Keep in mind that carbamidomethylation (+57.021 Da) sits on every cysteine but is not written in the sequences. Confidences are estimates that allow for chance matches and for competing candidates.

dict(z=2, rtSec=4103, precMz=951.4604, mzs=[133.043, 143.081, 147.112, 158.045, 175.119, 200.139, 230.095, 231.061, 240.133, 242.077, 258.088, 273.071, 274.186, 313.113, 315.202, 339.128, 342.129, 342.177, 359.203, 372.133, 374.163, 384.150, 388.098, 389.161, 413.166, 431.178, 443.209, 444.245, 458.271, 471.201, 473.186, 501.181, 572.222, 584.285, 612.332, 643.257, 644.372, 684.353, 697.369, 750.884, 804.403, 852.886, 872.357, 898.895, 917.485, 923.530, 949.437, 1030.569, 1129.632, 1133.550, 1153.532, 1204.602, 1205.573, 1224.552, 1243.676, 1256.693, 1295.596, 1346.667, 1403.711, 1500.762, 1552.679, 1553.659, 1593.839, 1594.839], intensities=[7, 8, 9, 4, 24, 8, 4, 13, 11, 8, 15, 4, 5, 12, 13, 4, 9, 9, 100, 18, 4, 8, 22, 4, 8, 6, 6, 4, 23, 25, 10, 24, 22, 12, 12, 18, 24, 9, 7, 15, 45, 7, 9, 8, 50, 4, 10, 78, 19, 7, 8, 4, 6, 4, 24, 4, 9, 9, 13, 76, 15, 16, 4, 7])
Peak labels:
- immonium C(cam), 133.043
- b2, 143.081
- y1, 175.119
- int(PC-CO), 230.095
- int(PC), 258.088
- y3-NH3, 342.177
- y3, 359.203
- int(PCN), 372.133
- b5-H2O, 384.150
- y4, 458.271
- int(PCNV), 471.201
- int(PCNVL), 584.285
- y6, 644.372
- int(PCNVLL), 697.369
- y13²⁺, 750.884
- y7, 804.403
- b9, 872.357
- y8, 917.485
- y9, 1030.569
- y10, 1129.632
- y11, 1243.676
- y12, 1403.711
- y13, 1500.762
Rank 1: AADGSPCNVLLCSVVPSR
Reliability: confident
Not ruled out: none close
Chemical formula: C78H132N24O27S2
Precursor mass error: -3.8 ppm
Matched intensity: 62%
Bond coverage: 12 of 17
Protein: Lymphocyte antigen 6 complex locus protein G6f (LY6G6F, Q5SQ64)
Protein's organism: Homo sapiens
Observed mass: 1900.906 Da

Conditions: The sample material stems from Homo sapiens. Experimental condition: clinical group: rheumatoid arthritis; material: CD8+ T cells; treatment: tocilizumab; time: 4 months; method: LC-MS/MS Q Exactive. Proteins were cut into peptides with trypsin. Precursors were fragmented using HCD.